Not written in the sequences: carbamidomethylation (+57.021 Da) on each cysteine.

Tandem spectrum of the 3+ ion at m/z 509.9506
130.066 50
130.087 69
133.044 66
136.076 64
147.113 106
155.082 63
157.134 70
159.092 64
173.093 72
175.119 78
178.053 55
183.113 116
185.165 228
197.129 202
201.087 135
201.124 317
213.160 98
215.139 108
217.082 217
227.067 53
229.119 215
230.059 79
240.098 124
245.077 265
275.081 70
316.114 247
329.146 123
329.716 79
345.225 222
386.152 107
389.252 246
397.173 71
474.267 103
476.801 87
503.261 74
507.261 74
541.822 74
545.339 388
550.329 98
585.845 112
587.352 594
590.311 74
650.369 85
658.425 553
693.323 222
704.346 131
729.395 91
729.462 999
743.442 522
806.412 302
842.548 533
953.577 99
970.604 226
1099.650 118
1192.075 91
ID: LDEAEQLALK[+27.9949]GGKK, 0.45; or LDEAEQIALK[+27.9949]GGKK, 0.45
Leucine and isoleucine cannot be told apart here.
Neutral mass: 1526.830 Da
Peak labels for the leading candidate:
y1	147.113
y4	389.252
y5	545.339
y6	658.425
y6^2+	329.716
y7	729.462
y8	842.548
y9	970.604
y10	1099.650
y10^2+	550.329
y11^2+	585.845
y12^2+	650.369
b2	229.119
y1-17	130.087
y9-17	953.577
a2	201.124
internal EA-28	173.093
internal EA	201.087
internal DE-28	217.082
internal DE-18	227.067
internal DE	245.077
internal DEA	316.114
internal AEQ	329.146

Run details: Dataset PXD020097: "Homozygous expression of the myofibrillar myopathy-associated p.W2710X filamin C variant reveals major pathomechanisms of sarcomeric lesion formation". The origin of the sample is Mus musculus. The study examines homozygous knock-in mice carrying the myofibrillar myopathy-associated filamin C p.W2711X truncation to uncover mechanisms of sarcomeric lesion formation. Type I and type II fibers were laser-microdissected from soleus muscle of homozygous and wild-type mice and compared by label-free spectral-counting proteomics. Experimental condition: material: soleus muscle fiber sarcoplasm, laser-microdissected; extract: tryptic digest. Proteolysis: trypsin. MS/MS acquired on Q Exactive.